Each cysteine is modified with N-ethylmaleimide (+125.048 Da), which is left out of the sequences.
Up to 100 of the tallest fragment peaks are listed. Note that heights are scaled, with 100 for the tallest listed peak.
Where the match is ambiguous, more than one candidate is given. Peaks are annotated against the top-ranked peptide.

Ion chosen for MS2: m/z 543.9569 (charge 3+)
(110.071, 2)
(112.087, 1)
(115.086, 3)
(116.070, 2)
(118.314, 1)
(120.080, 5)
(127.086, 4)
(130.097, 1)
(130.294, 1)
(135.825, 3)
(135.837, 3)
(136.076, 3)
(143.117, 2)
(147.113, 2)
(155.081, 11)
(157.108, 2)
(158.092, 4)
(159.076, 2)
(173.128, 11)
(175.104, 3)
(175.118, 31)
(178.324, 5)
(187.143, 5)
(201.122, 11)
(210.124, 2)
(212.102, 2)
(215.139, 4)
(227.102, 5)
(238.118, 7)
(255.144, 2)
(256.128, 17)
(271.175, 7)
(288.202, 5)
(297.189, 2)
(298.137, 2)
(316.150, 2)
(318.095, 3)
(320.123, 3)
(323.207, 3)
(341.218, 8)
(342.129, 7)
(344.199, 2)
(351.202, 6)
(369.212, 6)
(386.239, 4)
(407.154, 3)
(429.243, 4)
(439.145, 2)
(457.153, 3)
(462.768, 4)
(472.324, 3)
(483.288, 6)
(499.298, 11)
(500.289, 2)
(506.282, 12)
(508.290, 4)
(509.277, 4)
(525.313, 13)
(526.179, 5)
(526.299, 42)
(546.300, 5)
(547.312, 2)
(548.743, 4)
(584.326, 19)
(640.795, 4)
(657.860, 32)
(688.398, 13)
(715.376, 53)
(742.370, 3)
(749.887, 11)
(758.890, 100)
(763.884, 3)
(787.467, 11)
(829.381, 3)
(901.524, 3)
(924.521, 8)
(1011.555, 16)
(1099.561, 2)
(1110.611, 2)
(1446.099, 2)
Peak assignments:
* 175.12 = y1
* 288.20 = y2
* 472.32 = y4
* 688.40 = y6
* 787.47 = y7
* 924.52 = y8
* 462.77 = y8²⁺
* 1011.56 = y9
* 506.28 = y9²⁺
* 1110.61 = y10
* 584.33 = y11²⁺
* 657.86 = y12²⁺
* 715.38 = y13²⁺
* 758.89 = y14²⁺
* 201.12 = b2
* 316.15 = b3
* 157.11 = y1-H2O
* 158.09 = y1-NH3
* 271.18 = y2-NH3
* 749.89 = y14-H2O²⁺
* 298.14 = b3-H2O
* 173.13 = a2
* 320.12 = int. DFG
* 407.15 = int. SDFG
* 110.07 = immonium H
* 112.09 = immonium R-NH3
* 120.08 = immonium F
Sequence: ISDFGVSHVSEALLR (prob. 0.99)
Monoisotopic mass: 1628.8522 Da; Intensity explained: 59%; Bonds covered: 12 of 14; Measured neutral mass: 1628.849 Da; Residues whose order the peaks leave open: S10-E11, A12-L13

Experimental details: The study's record names Yarrowia lipolytica and Rhodotorula toruloides. Sample conditions: strain: IFO0880; material: cells; method: label-free data-dependent acquisition, Orbitrap Fusion Lumos. The peptides result from digestion with trypsin. The technique used to fragment the peptides was HCD.